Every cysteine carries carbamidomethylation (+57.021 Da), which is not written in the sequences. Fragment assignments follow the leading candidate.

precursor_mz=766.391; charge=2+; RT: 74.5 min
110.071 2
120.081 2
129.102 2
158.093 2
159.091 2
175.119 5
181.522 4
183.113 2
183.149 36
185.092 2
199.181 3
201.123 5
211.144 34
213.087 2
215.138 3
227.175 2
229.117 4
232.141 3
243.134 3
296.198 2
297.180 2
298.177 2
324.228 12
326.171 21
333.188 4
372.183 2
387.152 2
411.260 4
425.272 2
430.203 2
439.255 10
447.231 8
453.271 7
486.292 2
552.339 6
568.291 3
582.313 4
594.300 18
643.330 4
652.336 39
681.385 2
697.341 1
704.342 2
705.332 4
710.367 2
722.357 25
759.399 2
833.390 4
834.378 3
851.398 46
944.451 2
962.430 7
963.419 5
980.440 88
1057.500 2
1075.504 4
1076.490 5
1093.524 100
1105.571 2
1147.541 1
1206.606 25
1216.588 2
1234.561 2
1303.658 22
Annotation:
mz,ion
175.119,y1+ +R
232.141,y2+ +G
333.188,y3+ +T
447.231,y4+ +N
594.300,y5+ +F
722.357,y6+ +Q
851.398,y7+ +E
980.440,y8+ +E
1093.524,y9+ +L
1206.606,y10+ +L
1303.658,y11+ +P
652.336,y11++
229.117,b2+ +LD
326.171,b3+ +P
439.255,b4+ +L
552.339,b5+ +L
681.385,b6+ +E
158.093,y1-NH3+
430.203,y4-NH3+
704.342,y6-H2O+
705.332,y6-NH3+
833.390,y7-H2O+
834.378,y7-NH3+
962.430,y8-H2O+
963.419,y8-NH3+
643.330,y11-H2O++
201.123,a2+
298.177,a3+
411.260,a4+
183.149,internal PL-CO
185.092,internal DP-CO
199.181,internal LL-CO
211.144,internal PL
213.087,internal DP
215.138,internal LE-CO
227.175,internal LL
243.134,internal LE
324.228,internal PLL
387.152,internal EEQ
453.271,internal PLLE
582.313,internal PLLEE
710.367,internal PLLEEQ
120.081,imm F
ID: LDPLLEEQFNTGR (99%)
Formula: C67H106N18O23
Monoisotopic mass: 1530.7678 Da
Protein match: 40S ribosomal protein S8 (RPS8, A0A125YN52)
Taxon: Toxoplasma gondii
Observed mass: 1530.767 Da
Residues the ladder does not order: L1-D2

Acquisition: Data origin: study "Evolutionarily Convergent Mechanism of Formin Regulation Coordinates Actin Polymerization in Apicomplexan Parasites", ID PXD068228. Organism(s): Toxoplasma gondii ME49. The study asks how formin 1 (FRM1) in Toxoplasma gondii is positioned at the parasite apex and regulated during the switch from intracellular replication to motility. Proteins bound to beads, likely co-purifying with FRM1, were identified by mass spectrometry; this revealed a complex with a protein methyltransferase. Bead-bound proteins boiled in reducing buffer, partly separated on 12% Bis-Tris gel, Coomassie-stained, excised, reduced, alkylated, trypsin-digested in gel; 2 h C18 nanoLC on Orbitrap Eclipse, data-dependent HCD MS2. Sample conditions: strain: ME49; extract: in-gel tryptic digest. Protein digestion was performed with trypsin. Measurements were performed with Orbitrap Eclipse as the instrument.